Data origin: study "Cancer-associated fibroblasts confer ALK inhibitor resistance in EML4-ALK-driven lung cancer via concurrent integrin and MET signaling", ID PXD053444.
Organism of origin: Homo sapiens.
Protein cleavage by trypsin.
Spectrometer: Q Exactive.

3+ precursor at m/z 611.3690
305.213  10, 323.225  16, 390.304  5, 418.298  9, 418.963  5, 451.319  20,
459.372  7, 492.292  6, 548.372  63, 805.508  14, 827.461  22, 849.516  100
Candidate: [TMTpro]-K[TMTpro]MDPGFPK[TMTpro]
Estimated probability: 0.90
Mods: a TMTpro tag on the N-terminus, a TMTpro tag on K1 and a TMTpro tag on K8
Chemical formula: C66[13C]21H141N13[15N]6O20S
Precursor mass error: +0.2 ppm
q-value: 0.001
Species: Homo sapiens
Observed mass: 1831.085 Da
Ion assignments: 451.32 (y1), 548.37 (y2), 849.52 (y5), 492.29 (b3++), 305.21 (intact tag)